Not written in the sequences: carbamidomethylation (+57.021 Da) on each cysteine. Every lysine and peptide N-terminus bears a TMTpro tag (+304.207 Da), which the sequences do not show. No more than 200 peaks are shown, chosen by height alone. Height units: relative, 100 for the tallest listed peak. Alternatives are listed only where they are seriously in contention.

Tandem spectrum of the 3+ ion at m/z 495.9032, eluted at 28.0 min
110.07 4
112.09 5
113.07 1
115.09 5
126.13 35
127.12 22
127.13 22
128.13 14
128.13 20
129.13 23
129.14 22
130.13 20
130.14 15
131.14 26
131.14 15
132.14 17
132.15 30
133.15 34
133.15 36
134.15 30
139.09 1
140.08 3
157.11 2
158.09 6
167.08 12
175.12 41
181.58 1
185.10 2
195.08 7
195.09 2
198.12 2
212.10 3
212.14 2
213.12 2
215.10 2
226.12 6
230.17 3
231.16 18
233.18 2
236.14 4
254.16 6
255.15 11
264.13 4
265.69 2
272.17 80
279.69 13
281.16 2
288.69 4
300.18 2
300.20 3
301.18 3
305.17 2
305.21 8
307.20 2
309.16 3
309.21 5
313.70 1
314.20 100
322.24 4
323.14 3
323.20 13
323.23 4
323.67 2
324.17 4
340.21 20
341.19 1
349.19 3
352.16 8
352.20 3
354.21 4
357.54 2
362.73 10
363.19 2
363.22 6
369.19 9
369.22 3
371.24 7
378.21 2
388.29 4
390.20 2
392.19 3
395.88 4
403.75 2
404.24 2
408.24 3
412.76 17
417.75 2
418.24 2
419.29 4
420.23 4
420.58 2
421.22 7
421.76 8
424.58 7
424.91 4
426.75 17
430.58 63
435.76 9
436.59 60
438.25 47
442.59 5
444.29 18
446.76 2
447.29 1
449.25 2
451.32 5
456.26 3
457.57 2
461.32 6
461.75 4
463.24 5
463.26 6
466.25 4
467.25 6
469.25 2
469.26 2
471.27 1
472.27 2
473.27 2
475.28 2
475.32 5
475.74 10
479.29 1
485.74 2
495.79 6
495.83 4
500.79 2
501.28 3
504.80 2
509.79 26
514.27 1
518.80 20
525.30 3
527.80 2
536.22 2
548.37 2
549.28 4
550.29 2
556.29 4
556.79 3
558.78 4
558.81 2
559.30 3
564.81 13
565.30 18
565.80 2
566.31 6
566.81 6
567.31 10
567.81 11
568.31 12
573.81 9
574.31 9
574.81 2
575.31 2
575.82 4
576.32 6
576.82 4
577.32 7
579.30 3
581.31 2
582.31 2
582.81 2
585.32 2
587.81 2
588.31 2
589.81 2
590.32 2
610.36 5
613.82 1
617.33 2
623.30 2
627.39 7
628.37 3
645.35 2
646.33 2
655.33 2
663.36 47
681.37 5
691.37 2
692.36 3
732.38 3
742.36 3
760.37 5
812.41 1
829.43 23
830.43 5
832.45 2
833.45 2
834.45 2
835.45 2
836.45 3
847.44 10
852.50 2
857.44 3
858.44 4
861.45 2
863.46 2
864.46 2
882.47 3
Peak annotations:
y(1) +R: 175.12
y(2) +P: 272.17
y(4) +PS[Phospho]: 536.22
b(1) +R: 461.32
b(1)++: 231.16
b(2)++ +P: 279.69
b(3)++ +S[Phospho]: 363.19
b(5)++ +PQ: 475.74
y(1)-H2O: 157.11
y(1)-NH3: 158.09
y(2)-H2O: 254.16
y(2)-NH3: 255.15
y(3)-H3PO4: 341.19
y(4)-H3PO4: 438.25
y(6)-H3PO4: 663.36
b(3)-H3PO4: 627.39
b(3)-H3PO4++: 314.20
b(4)-H3PO4++: 362.73
b(5)-H3PO4: 852.50
b(5)-H3PO4++: 426.75
b(6)-H3PO4++: 475.28
b(7)-H3PO4++: 558.78
parent-H3PO4+++: 463.24
imm. R-NH3: 112.09
cleaved tag: 305.21
tag reporter: 126.13
tag reporter: 127.12
tag reporter: 127.13
tag reporter: 128.13
tag reporter: 128.13
tag reporter: 129.13
tag reporter: 129.14
tag reporter: 130.13
tag reporter: 130.14
tag reporter: 131.14
tag reporter: 131.14
tag reporter: 132.14
tag reporter: 132.15
tag reporter: 133.15
tag reporter: 133.15
tag reporter: 134.15
First choice: RPS[Phospho]PQPS[Phospho]PR (99%)
Elemental formula: C51[13C]7H99N17[15N]2O22P2
Cleavages seen: 6 of 8
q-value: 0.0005
Protein: Serine/arginine repetitive matrix protein 2 (SRRM2, Q9UQ35)
Residues: 2700-2708
Protein's organism: Homo sapiens
Order taken from the database: P4-Q5, P6-S7

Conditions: This sample is of Homo sapiens origin. The sample: material: cortical organoids. Proteins were proteolysed with trypsin. Measured on Orbitrap Fusion Lumos (HCD).